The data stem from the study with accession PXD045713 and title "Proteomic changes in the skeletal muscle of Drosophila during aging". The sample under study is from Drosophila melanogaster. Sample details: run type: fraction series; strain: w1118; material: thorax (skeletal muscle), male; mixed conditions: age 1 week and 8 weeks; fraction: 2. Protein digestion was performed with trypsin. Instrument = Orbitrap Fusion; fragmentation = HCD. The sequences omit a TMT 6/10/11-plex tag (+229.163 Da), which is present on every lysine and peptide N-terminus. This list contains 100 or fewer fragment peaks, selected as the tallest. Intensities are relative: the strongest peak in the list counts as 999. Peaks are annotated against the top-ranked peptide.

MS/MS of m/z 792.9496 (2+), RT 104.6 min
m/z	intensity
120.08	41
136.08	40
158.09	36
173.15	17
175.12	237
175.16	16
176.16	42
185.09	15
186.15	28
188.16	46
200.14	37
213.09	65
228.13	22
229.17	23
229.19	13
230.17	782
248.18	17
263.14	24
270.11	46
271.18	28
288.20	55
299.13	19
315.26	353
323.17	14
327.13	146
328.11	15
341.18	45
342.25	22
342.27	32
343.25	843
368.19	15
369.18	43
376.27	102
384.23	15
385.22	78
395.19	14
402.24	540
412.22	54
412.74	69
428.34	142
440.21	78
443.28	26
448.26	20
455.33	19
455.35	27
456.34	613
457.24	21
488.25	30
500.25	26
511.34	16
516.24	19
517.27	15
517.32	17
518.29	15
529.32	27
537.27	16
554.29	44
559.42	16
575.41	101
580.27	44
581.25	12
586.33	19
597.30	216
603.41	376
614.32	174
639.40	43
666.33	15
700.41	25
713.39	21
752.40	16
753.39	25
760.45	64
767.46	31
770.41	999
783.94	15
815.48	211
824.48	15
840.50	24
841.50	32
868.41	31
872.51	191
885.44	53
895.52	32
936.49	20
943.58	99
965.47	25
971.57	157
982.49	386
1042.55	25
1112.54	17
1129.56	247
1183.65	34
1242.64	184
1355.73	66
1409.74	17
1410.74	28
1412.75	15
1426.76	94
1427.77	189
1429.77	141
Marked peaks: immonium F at 120.08; y1-NH3 at 158.09; y1 at 175.12; internal PD-CO at 185.09; internal NL-CO at 200.14; internal PD at 213.09; internal NL at 228.13; cleaved tag at 230.17; internal PDG at 270.11; y2-NH3 at 271.18; y2 at 288.20; a1 at 315.26; internal PDN at 327.13; b1 at 343.25; internal PDGV at 369.18; y3-H2O at 384.23; y3-NH3 at 385.22; y3 at 402.24; a2 at 428.34; internal PDNL at 440.21; b2 at 456.34; y4-NH3 at 500.25; y4 at 517.27; a3 at 575.41; internal PDGVPD at 581.25; y5-NH3 at 597.30; b3 at 603.41; y5 at 614.32; y6 at 713.39; y7-H2O at 752.40; y7-NH3 at 753.39; y7 at 770.41; prec-H2O^2 at 783.94; b5 at 815.48; y8-NH3 at 868.41; b6 at 872.51; y8 at 885.44; a7 at 943.58; y9-NH3 at 965.47; b7 at 971.57; y9 at 982.49; y10-NH3 at 1112.54; y10 at 1129.56; b9 at 1183.65; y11 at 1242.64
Best hit: LIFPDGVPDNLR
Confidence in the match: confident
Not ruled out: none
Molecular formula: C70[13C]4H118N17[15N]O20 | Calculated mass: 1583.8874 Da | Explained intensity: 80% | Bond coverage: 11 of 11 | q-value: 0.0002 | Protein's organism: Drosophila melanogaster | Order not shown by the fragments: none